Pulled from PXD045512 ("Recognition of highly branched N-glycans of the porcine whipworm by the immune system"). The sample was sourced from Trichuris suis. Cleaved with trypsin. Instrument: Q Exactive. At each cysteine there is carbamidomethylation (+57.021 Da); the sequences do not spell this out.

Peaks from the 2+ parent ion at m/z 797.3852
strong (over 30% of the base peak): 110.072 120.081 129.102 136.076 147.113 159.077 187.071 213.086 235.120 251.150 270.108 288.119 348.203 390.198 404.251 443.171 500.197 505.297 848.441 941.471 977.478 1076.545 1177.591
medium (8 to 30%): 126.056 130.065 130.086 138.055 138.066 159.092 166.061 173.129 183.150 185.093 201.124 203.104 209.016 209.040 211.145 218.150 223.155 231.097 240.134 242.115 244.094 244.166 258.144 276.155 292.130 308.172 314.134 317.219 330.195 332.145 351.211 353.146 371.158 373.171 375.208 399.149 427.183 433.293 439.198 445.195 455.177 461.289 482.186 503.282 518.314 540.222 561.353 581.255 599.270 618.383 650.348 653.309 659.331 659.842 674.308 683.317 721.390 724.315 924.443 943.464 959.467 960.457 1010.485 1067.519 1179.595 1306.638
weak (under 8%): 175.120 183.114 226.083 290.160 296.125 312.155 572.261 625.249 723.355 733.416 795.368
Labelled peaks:
- y1 +K, 147.113
- y2 +A, 218.150
- y3 +V, 317.219
- y4 +S, 404.251
- y5 +T, 505.297
- y6 +L, 618.383
- y7 +D, 733.416
- y8 +D, 848.441
- y9 +E, 977.478
- y10 +V, 1076.545
- y11 +T, 1177.591
- y12 +E, 1306.638
- b2 +DA, 187.071
- b3 +T, 288.119
- y1-H2O, 129.102
- y1-NH3, 130.086
- y2-NH3, 201.124
- y9-H2O, 959.467
- y9-NH3, 960.457
- b3-H2O, 270.108
- b4-H2O, 399.149
- b5-H2O, 500.197
- b6-H2O, 599.270
- a2, 159.077
- int(SVA-H2O), 240.134
- int(SVA), 258.144
- int(TET-H2O), 314.134
- int(TET), 332.145
- int(TVED), 445.195
Candidates, best first:
- DATETVEDDLTSVAK: 0.90
Mods: none
Chemical formula: C65H108N16O30
Monoisotopic mass: 1592.7417 Da
Error: +8.9 ppm
Intensity explained: 40%
Backbone bonds with an ion: 13 of 14
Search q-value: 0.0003
Protein: Cytosol aminopeptidase (M514_00776, A0A085N9C7)
Neutral mass: 1592.756 Da
Order not fixed by the main ion series: D1-A2